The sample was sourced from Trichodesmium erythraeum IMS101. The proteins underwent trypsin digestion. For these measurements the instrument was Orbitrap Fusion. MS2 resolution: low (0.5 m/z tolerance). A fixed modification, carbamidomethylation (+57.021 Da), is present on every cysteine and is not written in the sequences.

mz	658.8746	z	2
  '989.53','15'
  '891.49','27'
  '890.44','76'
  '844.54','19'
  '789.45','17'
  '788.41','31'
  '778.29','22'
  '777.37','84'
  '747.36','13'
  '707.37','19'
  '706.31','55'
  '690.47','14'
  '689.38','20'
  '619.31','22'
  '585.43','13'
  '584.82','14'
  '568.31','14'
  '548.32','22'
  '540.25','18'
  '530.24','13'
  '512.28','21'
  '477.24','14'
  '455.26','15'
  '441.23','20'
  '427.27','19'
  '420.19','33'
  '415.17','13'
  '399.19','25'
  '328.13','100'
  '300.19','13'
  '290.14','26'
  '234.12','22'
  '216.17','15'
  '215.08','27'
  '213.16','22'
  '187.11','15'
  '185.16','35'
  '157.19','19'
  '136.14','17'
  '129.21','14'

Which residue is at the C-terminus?
Lysine (K)

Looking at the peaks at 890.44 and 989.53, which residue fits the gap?
gap=99.09; residue=valine (V); residue mass=99.07

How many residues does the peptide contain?
Length: 14 residues.

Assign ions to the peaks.
234.12 is y2, 420.19 is y4, 548.32 is y6, 619.31 is y7, 706.31 is y8, 777.37 is y9, 890.44 is y10, 989.53 is y11, 215.08 is b2, 328.13 is b3, 427.27 is b4, 540.25 is b5, 530.24 is y6-H2O, 187.11 is a2, 300.19 is a3, 399.19 is a4, 512.28 is a5, 707.37 is y8 M+1, 778.29 is y9 M+1, 891.49 is y10 M+1

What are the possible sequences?
VDLVLASAGASVSK
How sure: almost certain, 99%
Alternative assignments: none close

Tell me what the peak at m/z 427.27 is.
What appears at m/z 427.27 is b4, namely the first 4 residues (VDLV), charge 1+.

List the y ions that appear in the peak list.
y2, y4, y6, y7, y8, y9, y10 and y11.